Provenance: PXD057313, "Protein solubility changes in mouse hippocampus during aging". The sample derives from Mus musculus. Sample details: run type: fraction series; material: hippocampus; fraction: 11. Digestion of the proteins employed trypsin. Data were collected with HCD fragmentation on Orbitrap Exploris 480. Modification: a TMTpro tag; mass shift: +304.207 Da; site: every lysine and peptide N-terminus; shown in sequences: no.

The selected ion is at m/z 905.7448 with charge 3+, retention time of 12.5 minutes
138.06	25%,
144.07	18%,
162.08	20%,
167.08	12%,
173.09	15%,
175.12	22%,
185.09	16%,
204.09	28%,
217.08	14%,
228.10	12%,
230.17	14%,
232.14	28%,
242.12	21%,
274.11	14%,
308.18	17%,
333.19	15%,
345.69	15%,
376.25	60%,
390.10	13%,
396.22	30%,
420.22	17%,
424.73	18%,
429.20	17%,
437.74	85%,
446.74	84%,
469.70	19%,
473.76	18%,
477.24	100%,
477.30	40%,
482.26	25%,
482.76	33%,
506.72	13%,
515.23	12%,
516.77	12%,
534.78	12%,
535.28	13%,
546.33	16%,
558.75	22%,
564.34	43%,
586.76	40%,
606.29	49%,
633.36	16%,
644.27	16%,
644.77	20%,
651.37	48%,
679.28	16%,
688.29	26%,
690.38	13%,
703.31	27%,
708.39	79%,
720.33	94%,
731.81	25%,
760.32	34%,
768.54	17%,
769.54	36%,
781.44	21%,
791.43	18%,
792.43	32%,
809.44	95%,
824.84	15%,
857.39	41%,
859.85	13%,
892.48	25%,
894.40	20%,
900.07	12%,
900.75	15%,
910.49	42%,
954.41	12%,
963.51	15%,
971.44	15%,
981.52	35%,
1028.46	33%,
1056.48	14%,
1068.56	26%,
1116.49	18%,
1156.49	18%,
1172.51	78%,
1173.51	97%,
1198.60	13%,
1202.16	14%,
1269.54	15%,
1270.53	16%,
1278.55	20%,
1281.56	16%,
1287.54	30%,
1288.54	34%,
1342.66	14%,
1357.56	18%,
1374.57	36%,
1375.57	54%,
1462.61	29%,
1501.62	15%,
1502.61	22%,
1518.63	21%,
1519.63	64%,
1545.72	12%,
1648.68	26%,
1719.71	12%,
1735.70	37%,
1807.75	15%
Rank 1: ATSSGTTASEGSSDGSGNHNEGSTGR, firm
Calculated monoisotopic mass: 2714.1936 Da | Error: +7.0 ppm | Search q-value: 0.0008 | Protein: Trinucleotide repeat-containing gene 6C protein (Tnrc6c, Q3UHC0) | Residues: 388-413 | Measured neutral mass: 2714.213 Da
Fragment ions: 175.12 is y(1) +R | 232.14 is y(2) +G | 333.19 is y(3) +T | 420.22 is y(4) +S | 477.24 is y(5) +G | 606.29 is y(6) +E | 720.33 is y(7) +N | 857.39 is y(8) +H | 429.20 is y(8)++ | 971.44 is y(9) +N | 1028.46 is y(10) +G | 1172.51 is y(12) +GS | 586.76 is y(12)++ | 1287.54 is y(13) +D | 644.27 is y(13)++ | 1374.57 is y(14) +S | 1518.63 is y(16) +GS | 376.25 is b(1) +A | 477.30 is b(2) +T | 564.34 is b(3) +S | 651.37 is b(4) +S | 708.39 is b(5) +G | 809.44 is b(6) +T | 910.49 is b(7) +T | 981.52 is b(8) +A | 1068.56 is b(9) +S | 703.31 is y(7)-NH3 | 954.41 is y(9)-NH3 | 1269.54 is y(13)-H2O | 1357.56 is y(14)-NH3 | 679.28 is y(14)-NH3++ | 546.33 is b(3)-H2O | 633.36 is b(4)-H2O | 690.38 is b(5)-H2O | 791.43 is b(6)-H2O | 892.48 is b(7)-H2O | 963.51 is b(8)-H2O | 781.44 is a(6) | 900.07 is prec-NH3+++ | 173.09 is int TA | 217.08 is int SE | 274.11 is int SEG | 644.77 is y(13)++ isotope | 1173.51 is y(12) isotope | 1288.54 is y(13) isotope | 1375.57 is y(14) isotope